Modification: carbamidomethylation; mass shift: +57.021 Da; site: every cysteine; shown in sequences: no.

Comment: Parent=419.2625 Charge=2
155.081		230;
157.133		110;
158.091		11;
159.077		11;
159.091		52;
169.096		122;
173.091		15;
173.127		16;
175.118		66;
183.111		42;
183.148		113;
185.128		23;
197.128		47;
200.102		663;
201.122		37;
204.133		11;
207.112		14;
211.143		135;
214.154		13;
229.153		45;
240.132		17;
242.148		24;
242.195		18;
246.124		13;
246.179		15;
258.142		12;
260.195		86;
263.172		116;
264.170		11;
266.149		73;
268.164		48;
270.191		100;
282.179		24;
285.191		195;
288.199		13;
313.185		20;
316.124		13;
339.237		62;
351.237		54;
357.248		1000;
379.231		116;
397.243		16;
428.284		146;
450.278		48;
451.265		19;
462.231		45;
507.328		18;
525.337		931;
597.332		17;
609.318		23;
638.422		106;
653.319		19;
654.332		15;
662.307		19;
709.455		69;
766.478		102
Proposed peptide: AGALPAPLK, 0.99
Modified residues: none; Elemental formula: C39H68N10O10; Explained intensity: 78%; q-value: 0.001; Measured neutral mass: 836.510 Da; Stretches of unproven order: L8-K9
Annotated peaks:
| m/z | ion |
|---|---|
| 157.133 | internal AL-CO |
| 169.096 | internal PA |
| 183.148 | internal LP-CO |
| 185.128 | internal AL |
| 200.102 | b(3) |
| 211.143 | internal LP |
| 242.148 | internal GAL |
| 260.195 | y(2) |
| 263.172 | y(5)^2 |
| 266.149 | internal PAP |
| 282.179 | internal ALP |
| 285.191 | a(4) |
| 313.185 | b(4) |
| 339.237 | y(3)-H2O |
| 357.248 | y(3) |
| 379.231 | internal LPAP |
| 428.284 | y(4) |
| 525.337 | y(5) |
| 638.422 | y(6) |
| 709.455 | y(7) |
| 766.478 | y(8) |

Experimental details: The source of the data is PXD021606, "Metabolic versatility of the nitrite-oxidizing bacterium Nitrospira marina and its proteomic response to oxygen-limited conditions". Origin (species): Nitrospira marina Nb-295. Sample details: strain: Nb-295; material: cells. The proteins had been digested by trypsin. Instrument for these spectra: Q Exactive.